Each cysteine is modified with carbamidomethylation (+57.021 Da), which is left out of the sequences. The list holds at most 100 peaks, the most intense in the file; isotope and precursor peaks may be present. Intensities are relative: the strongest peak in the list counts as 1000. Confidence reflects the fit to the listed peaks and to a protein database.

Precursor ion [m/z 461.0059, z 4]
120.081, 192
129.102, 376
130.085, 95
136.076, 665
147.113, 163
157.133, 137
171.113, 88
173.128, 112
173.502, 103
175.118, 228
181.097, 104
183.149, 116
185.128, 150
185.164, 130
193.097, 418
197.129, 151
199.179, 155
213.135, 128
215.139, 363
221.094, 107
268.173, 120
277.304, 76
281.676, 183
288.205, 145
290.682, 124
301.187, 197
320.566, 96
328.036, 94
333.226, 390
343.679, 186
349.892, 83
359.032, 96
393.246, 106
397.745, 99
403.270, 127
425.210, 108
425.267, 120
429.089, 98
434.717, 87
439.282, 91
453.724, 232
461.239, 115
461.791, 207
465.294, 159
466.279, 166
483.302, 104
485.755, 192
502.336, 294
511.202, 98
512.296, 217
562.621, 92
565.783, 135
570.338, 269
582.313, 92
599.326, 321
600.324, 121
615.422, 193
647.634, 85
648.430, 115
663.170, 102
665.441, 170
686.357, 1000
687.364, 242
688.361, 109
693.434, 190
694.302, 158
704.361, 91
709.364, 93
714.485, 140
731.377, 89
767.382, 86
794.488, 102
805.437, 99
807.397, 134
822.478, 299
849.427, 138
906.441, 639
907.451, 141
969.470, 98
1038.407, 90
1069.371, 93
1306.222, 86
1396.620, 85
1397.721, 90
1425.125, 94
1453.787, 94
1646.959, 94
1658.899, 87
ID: KRPTPLEIGYSSSHLR [0.99]
Chemical formula: C81H133N25O24
Calculated monoisotopic mass: 1839.9955 Da
Share of listed intensity explained: 45%
Backbone bonds with an ion: 12 of 15
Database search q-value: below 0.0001
Source protein: Protein piccolo (Pclo, Q9QYX7)
Location: 3520-3535
Taxon: Mus musculus
Neutral mass: 1839.994 Da
Order not shown by the fragments: K1-T4
Labelled peaks: 136.08: imm(Y), 171.11: int(IG), 175.12: y1, 213.14: y3(2+), 268.17: b2-17, 281.68: b5-18(2+), 288.21: y2, 290.68: b5(2+), 343.68: y6(2+), 425.21: y7(2+), 425.27: y3, 453.72: y8(2+), 465.29: b4-18, 466.28: b4-17, 483.30: b4, 512.30: y4, 565.78: y10-18(2+), 599.33: y5, 600.32: y5 13C, 665.44: a6, 686.36: y6, 687.36: y6 13C, 688.36: y6 13C2, 693.43: b6, 794.49: a7, 822.48: b7, 849.43: y7, 906.44: y8, 907.45: y8 13C

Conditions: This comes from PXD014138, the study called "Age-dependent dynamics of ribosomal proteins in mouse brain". The sample was sourced from Mus musculus. Recorded for this sample: strain: CD-1 IGS. enzyme=trypsin. MS used: Orbitrap Fusion.